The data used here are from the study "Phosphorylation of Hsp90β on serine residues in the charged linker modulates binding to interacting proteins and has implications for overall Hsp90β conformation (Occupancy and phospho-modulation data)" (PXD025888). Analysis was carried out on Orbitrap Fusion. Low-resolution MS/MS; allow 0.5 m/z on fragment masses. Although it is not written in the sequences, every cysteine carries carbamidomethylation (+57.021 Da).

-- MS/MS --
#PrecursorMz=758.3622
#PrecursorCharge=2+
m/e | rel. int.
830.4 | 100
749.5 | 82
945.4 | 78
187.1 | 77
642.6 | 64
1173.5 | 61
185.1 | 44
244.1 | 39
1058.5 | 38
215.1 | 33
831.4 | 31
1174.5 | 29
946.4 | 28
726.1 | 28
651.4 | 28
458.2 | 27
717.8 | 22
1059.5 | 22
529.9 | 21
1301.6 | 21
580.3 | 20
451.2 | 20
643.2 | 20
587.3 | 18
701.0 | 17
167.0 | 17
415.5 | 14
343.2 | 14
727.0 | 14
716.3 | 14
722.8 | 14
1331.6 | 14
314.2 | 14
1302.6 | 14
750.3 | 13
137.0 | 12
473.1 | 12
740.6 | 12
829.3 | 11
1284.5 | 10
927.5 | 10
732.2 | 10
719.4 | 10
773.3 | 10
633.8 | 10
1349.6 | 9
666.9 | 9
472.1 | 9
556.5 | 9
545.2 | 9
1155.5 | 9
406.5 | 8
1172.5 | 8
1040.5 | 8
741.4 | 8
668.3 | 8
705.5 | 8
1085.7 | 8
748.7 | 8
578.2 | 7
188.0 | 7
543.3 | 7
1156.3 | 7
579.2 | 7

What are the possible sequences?
DVQDLDGGK(+8.01)EHER(+10.01)
Posterior probability: 99%

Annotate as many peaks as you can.
y1-H2O at 167.0; y1 at 185.1; a2 at 187.1; b2 at 215.1; y2 at 314.2; b3 at 343.2; y3 at 451.2; b4 at 458.2; y9²⁺ at 529.9; a5 at 543.3; y10-H2O²⁺ at 578.2; y4 at 580.3; y10²⁺ at 587.3; y11²⁺ at 651.4; b6-H2O at 668.3; y12²⁺ at 701.0; y5 at 716.3; precursor-H2O²⁺ at 749.5; y6 at 773.3; y7 at 830.4; y7 iso1 at 831.4; y8 at 945.4; y8 iso1 at 946.4; y9-H2O at 1040.5; y9 at 1058.5; y9 iso1 at 1059.5; y10 at 1173.5; y10 iso1 at 1174.5; y11 at 1301.6; y11 iso1 at 1302.6; b12 at 1331.6

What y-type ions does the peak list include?
y1, y2, y3, y4, y5, y6, y7, y8, y9, y10, y11 and y12.

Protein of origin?
RUN and FYVE domain-containing protein 1 (RUFY1, Q96T51), residues 288 to 300.

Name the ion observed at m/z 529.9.
The peak at m/z 529.9 is the ion y9²⁺, which here means the last 9 residues (LDGGKEHER), charge 2+.